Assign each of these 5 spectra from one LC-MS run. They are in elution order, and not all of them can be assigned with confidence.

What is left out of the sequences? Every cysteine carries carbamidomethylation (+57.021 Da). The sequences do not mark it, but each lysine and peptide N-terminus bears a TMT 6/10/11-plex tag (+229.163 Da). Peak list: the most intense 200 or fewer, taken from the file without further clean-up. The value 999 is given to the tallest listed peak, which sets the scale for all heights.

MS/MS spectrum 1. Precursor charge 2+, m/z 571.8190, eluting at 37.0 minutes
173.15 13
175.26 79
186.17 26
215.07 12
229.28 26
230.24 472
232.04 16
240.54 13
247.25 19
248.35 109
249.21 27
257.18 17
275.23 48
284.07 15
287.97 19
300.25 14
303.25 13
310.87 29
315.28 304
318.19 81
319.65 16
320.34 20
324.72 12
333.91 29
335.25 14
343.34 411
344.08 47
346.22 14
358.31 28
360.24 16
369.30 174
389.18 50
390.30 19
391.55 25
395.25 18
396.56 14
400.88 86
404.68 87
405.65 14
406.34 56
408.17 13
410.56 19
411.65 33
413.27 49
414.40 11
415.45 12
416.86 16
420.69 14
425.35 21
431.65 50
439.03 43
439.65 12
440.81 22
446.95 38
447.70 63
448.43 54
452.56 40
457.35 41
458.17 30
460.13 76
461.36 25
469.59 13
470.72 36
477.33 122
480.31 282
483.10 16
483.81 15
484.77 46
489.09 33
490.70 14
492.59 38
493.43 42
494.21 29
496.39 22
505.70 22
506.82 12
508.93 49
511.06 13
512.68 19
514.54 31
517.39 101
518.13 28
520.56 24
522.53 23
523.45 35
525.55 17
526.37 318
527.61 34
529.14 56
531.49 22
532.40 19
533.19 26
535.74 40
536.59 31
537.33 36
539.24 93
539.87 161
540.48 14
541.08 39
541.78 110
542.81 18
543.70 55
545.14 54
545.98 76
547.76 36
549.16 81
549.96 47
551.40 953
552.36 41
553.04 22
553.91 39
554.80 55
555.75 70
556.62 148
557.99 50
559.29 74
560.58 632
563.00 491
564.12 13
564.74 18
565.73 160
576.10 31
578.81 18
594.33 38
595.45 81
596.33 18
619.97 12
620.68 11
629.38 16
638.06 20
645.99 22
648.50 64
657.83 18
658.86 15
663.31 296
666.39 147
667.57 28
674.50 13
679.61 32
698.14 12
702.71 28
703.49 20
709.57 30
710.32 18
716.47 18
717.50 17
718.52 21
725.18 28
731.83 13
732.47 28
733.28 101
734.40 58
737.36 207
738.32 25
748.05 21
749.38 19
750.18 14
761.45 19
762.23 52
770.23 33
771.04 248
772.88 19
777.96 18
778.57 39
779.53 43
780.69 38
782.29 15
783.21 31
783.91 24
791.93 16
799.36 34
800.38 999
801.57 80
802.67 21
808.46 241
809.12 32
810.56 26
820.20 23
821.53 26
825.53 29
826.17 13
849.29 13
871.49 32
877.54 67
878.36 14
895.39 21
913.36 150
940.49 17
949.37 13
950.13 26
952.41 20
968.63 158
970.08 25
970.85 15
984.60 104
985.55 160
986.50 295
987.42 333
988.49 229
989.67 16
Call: IHSVAACR
Probability: 0.95
Bonds covered: 6 of 7
Taxon: Paratrimastix pyriformis
Fragment assignments:
315.28: a1
318.19: y2-NH3
343.34: b1
369.30: b5++
389.18: y3-NH3
400.88: y7++
477.33: y4
480.31: b2
539.24: a3
559.29: y5-NH3
563.00: precursor-H2O++
663.31: y6
666.39: b4
667.57: b4 iso1
737.36: b5
738.32: b5 iso1
800.38: y7
801.57: y7 iso1
808.46: b6
968.63: b7

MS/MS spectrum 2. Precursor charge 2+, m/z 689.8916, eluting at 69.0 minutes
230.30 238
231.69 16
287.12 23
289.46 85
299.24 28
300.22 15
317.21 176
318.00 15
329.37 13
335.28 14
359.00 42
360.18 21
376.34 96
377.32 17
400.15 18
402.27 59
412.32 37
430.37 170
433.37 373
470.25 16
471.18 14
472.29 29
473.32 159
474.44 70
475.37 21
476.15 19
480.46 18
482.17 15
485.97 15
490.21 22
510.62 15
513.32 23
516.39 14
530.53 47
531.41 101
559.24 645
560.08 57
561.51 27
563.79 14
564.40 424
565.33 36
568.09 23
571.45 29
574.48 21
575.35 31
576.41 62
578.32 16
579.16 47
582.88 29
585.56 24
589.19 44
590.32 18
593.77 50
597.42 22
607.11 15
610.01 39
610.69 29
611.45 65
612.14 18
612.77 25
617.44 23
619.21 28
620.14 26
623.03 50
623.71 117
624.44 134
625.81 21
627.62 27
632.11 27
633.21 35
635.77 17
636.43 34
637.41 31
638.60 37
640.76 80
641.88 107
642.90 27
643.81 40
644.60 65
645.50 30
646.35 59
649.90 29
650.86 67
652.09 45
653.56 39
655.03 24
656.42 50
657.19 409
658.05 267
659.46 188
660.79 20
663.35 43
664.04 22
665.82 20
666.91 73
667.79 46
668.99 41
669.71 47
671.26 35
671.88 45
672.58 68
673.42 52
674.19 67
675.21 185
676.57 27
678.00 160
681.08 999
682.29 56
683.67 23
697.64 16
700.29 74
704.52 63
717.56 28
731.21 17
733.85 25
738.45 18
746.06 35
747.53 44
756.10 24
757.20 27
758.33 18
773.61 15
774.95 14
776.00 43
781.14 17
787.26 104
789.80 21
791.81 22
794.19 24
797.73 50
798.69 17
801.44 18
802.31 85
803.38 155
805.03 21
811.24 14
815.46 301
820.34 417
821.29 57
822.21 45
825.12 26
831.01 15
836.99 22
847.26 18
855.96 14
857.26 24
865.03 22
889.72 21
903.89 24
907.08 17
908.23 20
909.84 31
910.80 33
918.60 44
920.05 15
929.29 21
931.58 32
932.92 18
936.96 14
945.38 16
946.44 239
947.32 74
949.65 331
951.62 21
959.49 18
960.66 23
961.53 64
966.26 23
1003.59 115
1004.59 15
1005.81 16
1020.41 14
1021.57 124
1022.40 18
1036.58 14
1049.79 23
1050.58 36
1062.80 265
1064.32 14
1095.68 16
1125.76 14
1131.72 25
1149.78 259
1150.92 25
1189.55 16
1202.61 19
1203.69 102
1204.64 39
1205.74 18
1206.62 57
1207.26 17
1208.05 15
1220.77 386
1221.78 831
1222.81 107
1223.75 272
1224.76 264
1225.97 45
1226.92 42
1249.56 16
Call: SLEQQMGK
Probability: 0.80
Fragment assignments:
317.21: b1
376.34: y1
377.32: y1 iso1
412.32: b2-H2O
430.37: b2
433.37: y2
531.41: a3
559.24: b3
560.08: b3 iso1
564.40: y3
565.33: y3 iso1
659.46: a4
681.08: precursor-H2O++
803.38: y5-NH3
815.46: b5
820.34: y5
821.29: y5 iso1
946.44: b6
947.32: b6 iso1
949.65: y6
1003.59: b7
1004.59: b7 iso1
1062.80: y7

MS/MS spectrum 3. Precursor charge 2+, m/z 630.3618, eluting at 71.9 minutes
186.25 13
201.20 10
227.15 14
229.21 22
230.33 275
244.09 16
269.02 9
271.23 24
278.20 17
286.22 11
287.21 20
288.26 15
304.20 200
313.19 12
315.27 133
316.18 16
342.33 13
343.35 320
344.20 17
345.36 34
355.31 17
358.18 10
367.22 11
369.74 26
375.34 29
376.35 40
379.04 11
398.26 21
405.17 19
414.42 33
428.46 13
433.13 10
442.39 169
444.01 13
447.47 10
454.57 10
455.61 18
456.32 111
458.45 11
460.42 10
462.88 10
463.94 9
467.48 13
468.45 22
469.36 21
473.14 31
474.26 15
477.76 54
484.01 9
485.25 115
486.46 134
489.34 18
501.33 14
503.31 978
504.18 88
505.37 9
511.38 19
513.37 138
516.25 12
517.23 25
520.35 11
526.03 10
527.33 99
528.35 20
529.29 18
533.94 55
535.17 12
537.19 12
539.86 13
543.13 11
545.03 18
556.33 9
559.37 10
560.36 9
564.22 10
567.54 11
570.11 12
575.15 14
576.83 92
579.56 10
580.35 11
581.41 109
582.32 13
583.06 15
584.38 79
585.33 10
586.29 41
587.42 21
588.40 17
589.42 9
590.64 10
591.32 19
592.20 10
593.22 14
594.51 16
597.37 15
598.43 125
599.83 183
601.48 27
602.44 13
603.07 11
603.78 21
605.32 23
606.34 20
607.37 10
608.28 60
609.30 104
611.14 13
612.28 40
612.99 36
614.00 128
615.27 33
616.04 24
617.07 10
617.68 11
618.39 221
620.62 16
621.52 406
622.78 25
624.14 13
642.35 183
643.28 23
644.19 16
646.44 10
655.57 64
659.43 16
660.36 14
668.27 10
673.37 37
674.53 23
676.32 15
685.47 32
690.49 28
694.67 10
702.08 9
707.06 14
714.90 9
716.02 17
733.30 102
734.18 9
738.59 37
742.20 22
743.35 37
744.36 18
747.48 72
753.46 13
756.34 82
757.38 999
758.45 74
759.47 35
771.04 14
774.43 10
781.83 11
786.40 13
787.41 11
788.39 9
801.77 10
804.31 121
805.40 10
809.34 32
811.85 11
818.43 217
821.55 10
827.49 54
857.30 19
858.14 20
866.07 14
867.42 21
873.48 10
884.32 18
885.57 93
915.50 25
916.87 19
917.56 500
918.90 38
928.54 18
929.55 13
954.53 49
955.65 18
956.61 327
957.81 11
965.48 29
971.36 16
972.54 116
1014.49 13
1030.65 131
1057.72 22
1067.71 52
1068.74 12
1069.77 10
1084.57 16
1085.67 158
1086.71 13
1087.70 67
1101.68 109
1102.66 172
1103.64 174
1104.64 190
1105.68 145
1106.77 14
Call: LVAEDQSLR
Probability: 0.99
Bonds covered: 8 of 8
Taxon: Paratrimastix pyriformis
Fragment assignments:
271.23: y2-NH3
315.27: a1
343.35: b1
375.34: y3
414.42: a2
442.39: b2
503.31: y4
504.18: y4 iso1
513.37: b3
618.39: y5
621.52: precursor-H2O++
642.35: b4
643.28: b4 iso1
747.48: y6
757.38: b5
758.45: b5 iso1
818.43: y7
885.57: b6
917.56: y8
954.53: b7-H2O
955.65: b7-H2O iso1
972.54: b7
1067.71: b8-H2O
1068.74: b8-H2O iso1
1085.67: b8
1086.71: b8 iso1

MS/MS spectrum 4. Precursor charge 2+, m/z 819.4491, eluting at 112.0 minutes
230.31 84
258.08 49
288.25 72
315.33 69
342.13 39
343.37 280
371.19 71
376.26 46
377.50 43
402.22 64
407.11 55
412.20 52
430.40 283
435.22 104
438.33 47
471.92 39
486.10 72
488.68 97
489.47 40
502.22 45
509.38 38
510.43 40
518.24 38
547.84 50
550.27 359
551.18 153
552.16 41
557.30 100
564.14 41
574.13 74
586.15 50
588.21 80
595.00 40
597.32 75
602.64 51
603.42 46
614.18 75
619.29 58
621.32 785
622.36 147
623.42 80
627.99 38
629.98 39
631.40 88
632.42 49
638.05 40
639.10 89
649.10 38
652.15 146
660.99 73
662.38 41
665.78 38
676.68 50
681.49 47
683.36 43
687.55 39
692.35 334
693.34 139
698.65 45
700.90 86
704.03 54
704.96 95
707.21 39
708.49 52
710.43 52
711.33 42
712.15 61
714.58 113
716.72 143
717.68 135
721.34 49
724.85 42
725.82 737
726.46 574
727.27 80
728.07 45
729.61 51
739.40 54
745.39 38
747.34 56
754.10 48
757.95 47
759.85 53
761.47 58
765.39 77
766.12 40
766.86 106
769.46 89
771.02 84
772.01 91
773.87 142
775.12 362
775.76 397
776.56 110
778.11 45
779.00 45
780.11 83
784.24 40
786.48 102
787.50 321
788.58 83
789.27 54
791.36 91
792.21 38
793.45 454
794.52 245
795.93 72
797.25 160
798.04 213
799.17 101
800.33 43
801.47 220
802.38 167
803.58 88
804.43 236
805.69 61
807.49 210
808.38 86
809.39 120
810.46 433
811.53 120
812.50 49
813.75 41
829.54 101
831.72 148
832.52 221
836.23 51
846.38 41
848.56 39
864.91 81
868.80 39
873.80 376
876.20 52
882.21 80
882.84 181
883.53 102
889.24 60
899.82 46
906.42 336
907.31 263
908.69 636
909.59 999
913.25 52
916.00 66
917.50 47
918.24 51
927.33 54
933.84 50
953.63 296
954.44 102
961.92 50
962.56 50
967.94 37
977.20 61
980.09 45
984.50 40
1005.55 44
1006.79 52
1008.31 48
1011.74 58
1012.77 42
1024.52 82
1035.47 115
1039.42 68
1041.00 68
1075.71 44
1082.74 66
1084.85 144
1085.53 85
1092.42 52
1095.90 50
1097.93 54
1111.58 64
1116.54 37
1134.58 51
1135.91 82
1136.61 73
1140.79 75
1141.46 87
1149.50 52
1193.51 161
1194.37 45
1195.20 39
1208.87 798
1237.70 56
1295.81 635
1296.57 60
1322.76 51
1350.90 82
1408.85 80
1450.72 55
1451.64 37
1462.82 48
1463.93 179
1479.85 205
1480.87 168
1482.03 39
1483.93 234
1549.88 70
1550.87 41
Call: LSPSSQFCTLLR
Probability: 0.90
Bonds covered: 10 of 11
Taxon: Paratrimastix pyriformis
Fragment assignments:
288.25: y2
315.33: a1
343.37: b1
430.40: b2
509.38: b3-H2O
662.38: y5
809.39: y6
810.46: precursor-H2O++
829.54: b6
1024.52: y8
1111.58: y9
1136.61: b8
1208.87: y10
1237.70: b9
1295.81: y11
1350.90: b10
1463.93: b11

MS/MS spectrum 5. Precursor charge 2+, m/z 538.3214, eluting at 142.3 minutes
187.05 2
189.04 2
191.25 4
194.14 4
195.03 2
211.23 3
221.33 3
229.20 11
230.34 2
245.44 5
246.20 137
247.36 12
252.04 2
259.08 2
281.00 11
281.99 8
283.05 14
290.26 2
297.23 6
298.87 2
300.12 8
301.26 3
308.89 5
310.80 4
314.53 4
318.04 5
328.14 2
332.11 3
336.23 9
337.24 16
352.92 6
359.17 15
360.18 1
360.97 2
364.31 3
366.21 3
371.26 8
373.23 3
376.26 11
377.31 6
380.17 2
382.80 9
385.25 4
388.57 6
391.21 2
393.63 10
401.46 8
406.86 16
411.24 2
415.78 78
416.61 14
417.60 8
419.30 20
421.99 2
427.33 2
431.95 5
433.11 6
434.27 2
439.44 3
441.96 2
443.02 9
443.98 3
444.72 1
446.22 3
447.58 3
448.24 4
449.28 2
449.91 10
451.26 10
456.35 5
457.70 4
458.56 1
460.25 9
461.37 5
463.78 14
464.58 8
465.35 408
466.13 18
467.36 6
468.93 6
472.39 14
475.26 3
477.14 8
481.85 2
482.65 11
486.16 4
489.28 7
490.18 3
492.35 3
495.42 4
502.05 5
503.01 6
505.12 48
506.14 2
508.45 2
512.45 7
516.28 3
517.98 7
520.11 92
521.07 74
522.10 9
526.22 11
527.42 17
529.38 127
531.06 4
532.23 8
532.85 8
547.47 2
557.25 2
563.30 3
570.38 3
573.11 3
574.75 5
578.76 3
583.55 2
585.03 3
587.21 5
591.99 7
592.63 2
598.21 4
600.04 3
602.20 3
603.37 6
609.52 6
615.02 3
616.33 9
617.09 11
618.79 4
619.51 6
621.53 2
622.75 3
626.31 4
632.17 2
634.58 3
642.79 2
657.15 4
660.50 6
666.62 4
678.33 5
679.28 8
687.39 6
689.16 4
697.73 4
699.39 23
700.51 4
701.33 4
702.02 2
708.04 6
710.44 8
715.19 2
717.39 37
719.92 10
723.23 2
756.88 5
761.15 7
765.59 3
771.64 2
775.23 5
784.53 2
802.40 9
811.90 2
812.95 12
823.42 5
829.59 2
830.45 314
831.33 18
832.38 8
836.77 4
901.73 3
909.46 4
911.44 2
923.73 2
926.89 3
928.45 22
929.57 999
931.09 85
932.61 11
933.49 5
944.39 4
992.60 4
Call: WLSTLVQ
Probability: 0.75
Fragment assignments:
246.20: y2
699.39: b4-H2O
700.51: b4-H2O iso1
717.39: b4
830.45: b5
831.33: b5 iso1
929.57: b6

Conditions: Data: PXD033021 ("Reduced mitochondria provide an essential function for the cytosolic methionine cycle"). Organism: Paratrimastix pyriformis. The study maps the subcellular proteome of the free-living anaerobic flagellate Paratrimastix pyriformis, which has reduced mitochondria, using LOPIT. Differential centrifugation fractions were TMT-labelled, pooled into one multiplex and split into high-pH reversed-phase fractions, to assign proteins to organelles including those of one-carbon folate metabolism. Sample details: material: cells; tmt channels: differential centrifugation subcellular fractions (LOPIT). Proteins were digested with trypsin. Spectra were recorded on Orbitrap Fusion using CID fragmentation. Low-resolution MS/MS; allow 0.5 m/z on fragment masses.